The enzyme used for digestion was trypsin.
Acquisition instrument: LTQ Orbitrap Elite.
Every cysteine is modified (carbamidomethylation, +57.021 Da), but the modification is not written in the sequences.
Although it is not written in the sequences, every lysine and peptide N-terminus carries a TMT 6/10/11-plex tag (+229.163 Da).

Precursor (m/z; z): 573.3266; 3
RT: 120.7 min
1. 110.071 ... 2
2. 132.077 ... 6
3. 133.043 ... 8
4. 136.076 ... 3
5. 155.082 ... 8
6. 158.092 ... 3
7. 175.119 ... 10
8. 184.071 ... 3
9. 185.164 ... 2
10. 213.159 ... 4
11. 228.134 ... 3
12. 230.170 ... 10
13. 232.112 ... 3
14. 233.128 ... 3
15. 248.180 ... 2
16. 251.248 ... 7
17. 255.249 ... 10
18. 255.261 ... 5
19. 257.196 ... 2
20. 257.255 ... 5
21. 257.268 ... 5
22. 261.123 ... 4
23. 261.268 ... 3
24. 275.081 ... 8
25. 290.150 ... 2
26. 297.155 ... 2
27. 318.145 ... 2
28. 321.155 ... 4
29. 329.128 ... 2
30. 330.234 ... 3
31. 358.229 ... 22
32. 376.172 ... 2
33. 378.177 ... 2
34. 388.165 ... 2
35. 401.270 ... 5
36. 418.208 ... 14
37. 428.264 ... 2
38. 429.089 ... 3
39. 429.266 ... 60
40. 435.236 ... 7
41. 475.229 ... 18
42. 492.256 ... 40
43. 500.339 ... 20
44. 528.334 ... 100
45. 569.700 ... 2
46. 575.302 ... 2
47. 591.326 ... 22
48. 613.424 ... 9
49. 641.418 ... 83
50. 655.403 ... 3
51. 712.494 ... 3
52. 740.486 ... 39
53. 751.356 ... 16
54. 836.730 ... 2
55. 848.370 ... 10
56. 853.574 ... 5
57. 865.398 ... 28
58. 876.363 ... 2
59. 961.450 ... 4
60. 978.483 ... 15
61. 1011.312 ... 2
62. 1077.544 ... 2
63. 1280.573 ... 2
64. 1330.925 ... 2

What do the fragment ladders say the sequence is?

With a charge of 3+, the precursor at m/z 573.3266 amounts to 1716.958 Da as a neutral molecule.

y ions in order from the C-terminus, measured from water plus a proton (19.018):
y1 175.119: +156.101 = R
y3 435.236: +260.117 = possibly L/I + M(+15.99), or P + Y (order not shown)
y4 492.256: +57.020 = G
y5 591.326: +99.070 = V
y6 751.356: +160.030 = C(+57.02)
y7 865.398: +114.042 = N
y8 978.483: +113.085 = L/I
y9 1077.544: +99.061 = V
End of the y ladder to MH+: 640.42 = a gap (residues unknown)

b series from the N-terminal end, starting value H+ (1.007):
b1 358.229: +357.222 = Q with the terminal +229.16
b2 429.266: +71.037 = A
b3 528.334: +99.068 = V
b4 641.418: +113.084 = L/I
b5 740.486: +99.068 = V
b6 853.574: +113.088 = L/I

Putting the steps together: QAVLVLNCVG[gap 260.117]R. This is not a full sequence. Any L could be I.

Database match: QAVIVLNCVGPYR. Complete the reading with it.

PY weighs 260.116, for the gap of 260.117.
Total: 1716.955 Da calculated, 1716.958 Da from the precursor.

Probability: 0.99
Fragment annotation: 133.043 [Imm-C(cam)], 136.076 [Imm-Y], 155.082 [int(GP)], 158.092 [y1-NH3], 175.119 [y1], 185.164 [int(VI-CO)], 213.159 [int(VI)], 228.134 [int(LN)], 230.170 [tag ion], 233.128 [int(PY-CO)], 261.123 [int(PY)], 275.081 [int(NC)], 318.145 [int(GPY)], 321.155 [y2-NH3], 330.234 [a1], 358.229 [b1], 388.165 [int(LNC)], 401.270 [a2], 418.208 [y3-NH3], 429.266 [b2], 435.236 [y3], 475.229 [y4-NH3], 492.256 [y4], 500.339 [a3], 528.334 [b3], 591.326 [y5], 613.424 [a4], 641.418 [b4], 712.494 [a5], 740.486 [b5], 751.356 [y6], 848.370 [y7-NH3], 853.574 [b6], 865.398 [y7], 961.450 [y8-NH3], 978.483 [y8], 1077.544 [y9]